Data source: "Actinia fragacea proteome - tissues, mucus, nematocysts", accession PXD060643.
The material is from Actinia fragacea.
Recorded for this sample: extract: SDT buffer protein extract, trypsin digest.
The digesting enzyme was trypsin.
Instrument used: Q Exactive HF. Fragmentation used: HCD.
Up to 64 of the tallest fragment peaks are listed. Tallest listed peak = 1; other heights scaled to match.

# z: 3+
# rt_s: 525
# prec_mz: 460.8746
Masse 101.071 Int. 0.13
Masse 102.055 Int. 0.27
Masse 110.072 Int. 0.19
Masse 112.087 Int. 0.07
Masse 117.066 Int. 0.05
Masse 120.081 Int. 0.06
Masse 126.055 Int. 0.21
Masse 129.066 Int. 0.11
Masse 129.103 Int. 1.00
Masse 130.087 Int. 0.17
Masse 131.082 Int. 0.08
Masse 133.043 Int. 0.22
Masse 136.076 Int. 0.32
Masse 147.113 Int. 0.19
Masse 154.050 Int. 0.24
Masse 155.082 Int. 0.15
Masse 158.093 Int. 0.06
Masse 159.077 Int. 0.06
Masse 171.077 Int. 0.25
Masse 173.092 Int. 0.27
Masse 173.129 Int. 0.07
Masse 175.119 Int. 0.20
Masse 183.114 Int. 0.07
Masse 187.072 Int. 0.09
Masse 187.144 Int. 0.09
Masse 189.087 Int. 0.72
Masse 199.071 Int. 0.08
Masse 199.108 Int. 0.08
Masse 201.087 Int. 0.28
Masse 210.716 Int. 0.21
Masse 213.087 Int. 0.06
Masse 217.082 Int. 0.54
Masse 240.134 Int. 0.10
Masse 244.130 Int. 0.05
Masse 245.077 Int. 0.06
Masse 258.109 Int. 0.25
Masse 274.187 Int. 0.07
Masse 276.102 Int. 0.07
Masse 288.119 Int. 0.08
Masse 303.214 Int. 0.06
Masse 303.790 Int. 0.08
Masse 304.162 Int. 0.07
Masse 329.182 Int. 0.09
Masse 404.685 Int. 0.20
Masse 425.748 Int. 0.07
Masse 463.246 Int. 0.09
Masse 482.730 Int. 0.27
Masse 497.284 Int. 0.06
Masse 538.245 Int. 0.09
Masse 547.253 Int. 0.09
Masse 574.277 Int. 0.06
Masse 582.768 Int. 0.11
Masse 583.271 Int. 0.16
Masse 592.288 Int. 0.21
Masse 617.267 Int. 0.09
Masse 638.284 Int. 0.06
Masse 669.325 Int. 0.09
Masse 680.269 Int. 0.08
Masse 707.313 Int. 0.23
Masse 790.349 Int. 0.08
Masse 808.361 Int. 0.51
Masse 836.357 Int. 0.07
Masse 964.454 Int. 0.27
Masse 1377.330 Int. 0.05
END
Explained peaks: y1 +K (147.11), y2 +R (303.21), y3 +C(+57.02) (463.25), y4 +E (592.29), y5 +D (707.31), y6 +T (808.36), y6^2 (404.69), y8 +GV (964.45), y8^2 (482.73), y9^2 +E (547.25), y10^2 +A (582.77), b2 +SE (217.08), b3 +A (288.12), y1-H2O (129.10), y1-NH3 (130.09), y4-H2O (574.28), y6-H2O (790.35), y9-H2O^2 (538.25), y11-H2O^2 (638.28), b2-H2O (199.07), a2 (189.09), AEG internal (258.11), imm. E (102.06), imm. R-NH3 (112.09), imm. C(cam) (133.04)
Suggested sequence: SEAEGVTDEC(+57.02)RK
Certainty: firm
Could also be: -
Mods: carbamidomethylation on C10 | Calculated mass: 1379.5987 Da | Error: +2.4 ppm | Cleavages seen: 9 of 11 | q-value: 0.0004 | Order taken from the database: S1-E2, G5-V6